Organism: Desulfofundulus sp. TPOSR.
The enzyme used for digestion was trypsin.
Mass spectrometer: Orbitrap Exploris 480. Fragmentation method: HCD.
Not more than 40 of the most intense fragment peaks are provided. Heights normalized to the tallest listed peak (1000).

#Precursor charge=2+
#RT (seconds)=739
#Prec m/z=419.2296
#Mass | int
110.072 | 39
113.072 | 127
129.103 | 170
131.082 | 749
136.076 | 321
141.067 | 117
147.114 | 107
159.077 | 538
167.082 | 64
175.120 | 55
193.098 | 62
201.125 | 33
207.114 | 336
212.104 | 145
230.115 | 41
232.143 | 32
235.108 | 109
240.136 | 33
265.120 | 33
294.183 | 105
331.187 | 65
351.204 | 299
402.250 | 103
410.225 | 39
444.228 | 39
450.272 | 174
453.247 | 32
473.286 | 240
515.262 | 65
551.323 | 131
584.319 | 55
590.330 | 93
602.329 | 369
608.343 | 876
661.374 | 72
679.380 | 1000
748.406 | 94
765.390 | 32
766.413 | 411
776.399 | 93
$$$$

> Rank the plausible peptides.
ASAGTVGFK
Reliability: almost certain, 99%

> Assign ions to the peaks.
- y1-H2O, 129.103
- a2, 131.082
- b2-H2O, 141.067
- y1, 147.114
- b2, 159.077
- int. TV, 201.125
- b3-H2O, 212.104
- b3, 230.115
- y2, 294.183
- y7-H2O(2+), 331.187
- y3, 351.204
- prec-H2O(2+), 410.225
- y4, 450.272
- y5, 551.323
- y6-H2O, 590.330
- y6, 608.343
- y7-H2O, 661.374
- y7, 679.380
- y8-H2O, 748.406
- y8, 766.413

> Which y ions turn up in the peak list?
y1, y2, y3, y4, y5, y6, y7 and y8.

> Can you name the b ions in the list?
b2 and b3.

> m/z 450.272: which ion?
That peak, m/z 450.272, is y4: the last 4 residues (VGFK), charge 1+.